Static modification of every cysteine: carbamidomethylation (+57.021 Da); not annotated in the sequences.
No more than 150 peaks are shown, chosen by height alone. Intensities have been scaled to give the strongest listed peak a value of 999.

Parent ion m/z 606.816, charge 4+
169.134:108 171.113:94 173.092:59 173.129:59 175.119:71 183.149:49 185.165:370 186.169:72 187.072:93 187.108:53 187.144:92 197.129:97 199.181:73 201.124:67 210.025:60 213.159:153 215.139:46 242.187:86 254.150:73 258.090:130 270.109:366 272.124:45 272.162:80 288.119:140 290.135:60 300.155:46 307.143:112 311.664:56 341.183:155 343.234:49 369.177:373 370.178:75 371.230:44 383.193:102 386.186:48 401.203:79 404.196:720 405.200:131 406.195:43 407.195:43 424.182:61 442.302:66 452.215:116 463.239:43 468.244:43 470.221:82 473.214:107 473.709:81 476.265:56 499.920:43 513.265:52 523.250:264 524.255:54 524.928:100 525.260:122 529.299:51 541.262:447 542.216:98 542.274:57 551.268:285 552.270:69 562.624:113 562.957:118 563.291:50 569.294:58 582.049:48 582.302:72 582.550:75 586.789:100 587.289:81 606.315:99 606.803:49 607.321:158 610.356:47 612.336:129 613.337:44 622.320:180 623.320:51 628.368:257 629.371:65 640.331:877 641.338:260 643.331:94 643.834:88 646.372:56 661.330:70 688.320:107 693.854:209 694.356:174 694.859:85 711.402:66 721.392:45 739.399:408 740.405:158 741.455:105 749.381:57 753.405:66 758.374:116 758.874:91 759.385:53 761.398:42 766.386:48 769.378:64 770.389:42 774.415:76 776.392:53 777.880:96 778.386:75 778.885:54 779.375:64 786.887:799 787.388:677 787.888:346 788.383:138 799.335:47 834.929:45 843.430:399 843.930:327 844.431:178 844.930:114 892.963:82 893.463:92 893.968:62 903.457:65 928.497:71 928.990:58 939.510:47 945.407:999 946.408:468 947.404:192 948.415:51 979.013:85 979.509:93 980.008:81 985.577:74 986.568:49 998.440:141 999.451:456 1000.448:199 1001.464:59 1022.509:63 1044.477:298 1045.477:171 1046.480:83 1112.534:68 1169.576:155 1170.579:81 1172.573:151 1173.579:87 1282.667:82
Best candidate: VPGN(deam)VTAVLGETLKVPCHFPCK
How sure: secure, 99%
Next best: none close
Intensity explained: 76% | Bonds covered: 19 of 21 | Precursor neutral mass: 2423.235 Da
Assigned peaks: 169.134 a2, 171.113 int(AV), 173.092 int(TA), 173.129 int(VT-CO), 185.165 int(VL-CO), 186.169 int(VL-CO) M+1, 187.072 int(GE), 187.144 int(TL-CO), 197.129 b2, 201.124 int(VT), 213.159 int(VL), 215.139 int(TL), 242.187 int(LK), 254.150 b3, 258.090 int(PC), 270.109 int(PGN(deam)), 272.124 int(GN(deam)V), 272.162 int(VTA), 288.119 int(GET), 300.155 int(LGE), 307.143 y2, 341.183 a4, 343.234 int(TLK), 369.177 b4, 370.178 b4 M+1, 371.230 int(VTAV), 386.186 y3-H2O, 401.203 int(LGET), 404.196 y3, 405.200 y3 M+1, 442.302 int(TLKV), 468.244 b5, 524.928 y13^3, 525.260 y13^3 M+1, 541.262 int(PGN(deam)VTA), 542.216 int(PCHF), 551.268 y4, 552.270 y4 M+1, 562.624 y14^3, 562.957 y14^3 M+1, 563.291 y14^3 M+2, 569.294 b6, 582.049 y21^4, 582.302 y21^4 M+1, 582.550 y21^4 M+2, 586.789 y9^2, 587.289 y9^2 M+1, 612.336 a7, 613.337 a7 M+1, 622.320 b7-H2O, 623.320 b7-H2O M+1, 640.331 b7, 641.338 b7 M+1, 643.331 y10^2, 643.834 y10^2 M+1, 688.320 y5, 693.854 y11^2, 694.356 y11^2 M+1, 694.859 y11^2 M+2, 711.402 a8, 721.392 b8-H2O, 739.399 b8, 740.405 b8 M+1, 758.374 y12^2, 758.874 y12^2 M+1, 777.880 y13-H2O^2, 778.386 y13-H2O^2 M+1, 778.885 y13-H2O^2 M+2, 786.887 y13^2, 787.388 y13^2 M+1, 787.888 y13^2 M+2, 788.383 y13^2 M+3, 843.430 y14^2, 843.930 y14^2 M+1, 844.431 y14^2 M+2, 844.930 y14^2 M+3, 892.963 y15^2, 893.463 y15^2 M+1, 893.968 y15^2 M+2, 945.407 y7, 946.408 y7 M+1, 947.404 y7 M+2, 948.415 y7 M+3, 979.013 y17^2, 979.509 y17^2 M+1, 980.008 y17^2 M+2, 1044.477 y8, 1045.477 y8 M+1, 1046.480 y8 M+2, 1172.573 y9, 1173.579 y9 M+1

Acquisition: Sample from Homo sapiens. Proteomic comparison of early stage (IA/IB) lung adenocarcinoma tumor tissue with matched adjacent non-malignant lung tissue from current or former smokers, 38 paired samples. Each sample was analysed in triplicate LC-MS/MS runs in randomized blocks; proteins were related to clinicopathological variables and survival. Sample details: material: lung tissue; clinical group: lung adenocarcinoma tumor; method: nanoLC-MS/MS, Q Exactive Plus, data-dependent, label-free. The protease used was trypsin. Note that fragmentation was by HCD.